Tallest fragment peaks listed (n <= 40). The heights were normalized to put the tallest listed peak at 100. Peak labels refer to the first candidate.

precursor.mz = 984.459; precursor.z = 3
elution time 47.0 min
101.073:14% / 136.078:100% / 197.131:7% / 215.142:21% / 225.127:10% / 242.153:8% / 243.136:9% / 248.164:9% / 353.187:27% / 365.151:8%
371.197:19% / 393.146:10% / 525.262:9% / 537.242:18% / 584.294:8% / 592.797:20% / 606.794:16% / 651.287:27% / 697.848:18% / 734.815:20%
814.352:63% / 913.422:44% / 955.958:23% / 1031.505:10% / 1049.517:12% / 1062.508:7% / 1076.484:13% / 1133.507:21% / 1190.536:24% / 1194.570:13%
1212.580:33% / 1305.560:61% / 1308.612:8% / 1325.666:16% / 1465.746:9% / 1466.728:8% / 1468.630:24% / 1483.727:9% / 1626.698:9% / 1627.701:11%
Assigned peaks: y2 +TK = 248.164; y4 +C(+57.02)E = 537.242; y5 +N = 651.287; y6 +Y = 814.352; y7 +V = 913.422; y8 +Y = 1076.484; y9 +G = 1133.507; y10 +G = 1190.536; y11 +N(+0.98) = 1305.560; y12 +Y = 1468.630; y12++ = 734.815; y14 +SA = 1626.698; b2 +EL = 243.136; b3 +Q = 371.197; b9 = 1049.517; b9++ = 525.262; b10 +Y = 1212.580; b10++ = 606.794; b11 +I = 1325.666; b13 +SA = 1483.727; b2-H2O = 225.127; b3-H2O = 353.187; b9-H2O = 1031.505; b10-H2O = 1194.570; b12-H2O++ = 697.848; a2 = 215.142; int LQ = 242.153; int YN(+0.98)GG = 393.146; imm Q = 101.073; imm Y = 136.078; y14 M+1 = 1627.701
Hits:
1. ELQLEQHNGYISAYN(+0.98)GGYVYNC(+57.02)ETK, 99%
Formula: C129H187N33O45S
Calculated mass: 2950.3080 Da
Explained intensity: 88%
Cleavages seen: 15 of 24
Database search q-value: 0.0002
Measured neutral mass: 2950.355 Da

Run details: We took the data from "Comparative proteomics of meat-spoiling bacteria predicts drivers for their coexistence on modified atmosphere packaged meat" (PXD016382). Sample conditions: material: bacterial cells; medium: meat simulation medium; time: exponential growth phase. Protein digestion was performed with trypsin. Instrument: Q Exactive HF-X (fragmentation by HCD).